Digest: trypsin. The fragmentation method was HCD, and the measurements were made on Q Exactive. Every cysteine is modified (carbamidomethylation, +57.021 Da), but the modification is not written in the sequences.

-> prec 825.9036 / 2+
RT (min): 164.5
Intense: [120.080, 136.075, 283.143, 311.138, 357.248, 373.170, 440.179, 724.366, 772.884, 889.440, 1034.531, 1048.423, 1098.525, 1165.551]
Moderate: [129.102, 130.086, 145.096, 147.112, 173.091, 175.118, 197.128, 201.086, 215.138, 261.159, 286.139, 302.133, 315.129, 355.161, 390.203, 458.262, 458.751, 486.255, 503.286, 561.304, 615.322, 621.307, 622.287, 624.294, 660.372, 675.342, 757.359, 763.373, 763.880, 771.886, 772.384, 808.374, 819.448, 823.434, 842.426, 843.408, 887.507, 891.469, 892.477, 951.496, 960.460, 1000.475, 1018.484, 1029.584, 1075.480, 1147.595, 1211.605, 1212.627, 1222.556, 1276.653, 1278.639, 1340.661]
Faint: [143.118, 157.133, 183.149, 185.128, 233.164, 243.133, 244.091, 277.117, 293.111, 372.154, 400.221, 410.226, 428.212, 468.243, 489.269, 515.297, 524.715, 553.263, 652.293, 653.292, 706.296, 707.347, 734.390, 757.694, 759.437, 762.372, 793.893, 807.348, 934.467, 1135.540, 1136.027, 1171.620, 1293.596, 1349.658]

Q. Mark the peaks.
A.
| m/z | ion |
|---|---|
| 120.080 | Imm-F |
| 129.102 | y(1)-H2O |
| 130.086 | y(1)-NH3 |
| 136.075 | Imm-Y |
| 147.112 | y(1) |
| 283.143 | a(2) |
| 311.138 | b(2) |
| 357.248 | y(3) |
| 440.179 | b(3) |
| 553.263 | b(4) |
| 561.304 | y(5) |
| 660.372 | y(6)-CH4SO |
| 724.366 | y(6) |
| 759.437 | y(7)-CH4SO |
| 793.893 | precursor-CH4SO²⁺ |
| 823.434 | y(7) |
| 934.467 | y(8)-NH3 |
| 951.496 | y(8) |
| 1034.531 | y(9)-CH4SO |
| 1098.525 | y(9) |
| 1211.605 | y(10) |
| 1276.653 | y(11)-CH4SO |
| 1340.661 | y(11) |

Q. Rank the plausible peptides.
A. FYEIM[Oxidation]QVYGM[Oxidation]PLK
ID confidence: 0.90

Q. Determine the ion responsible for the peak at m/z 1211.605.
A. For m/z 1211.605, the assignment is y(10): the last 10 residues (IMQVYGMPLK), charge 1+.

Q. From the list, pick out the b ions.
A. b2, b3 and b4.

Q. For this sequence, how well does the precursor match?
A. m/z calculated: 825.8989. Resulting error: +5.6 ppm.

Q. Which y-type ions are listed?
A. y1, y3, y5, y6, y7, y8, y9, y10 and y11.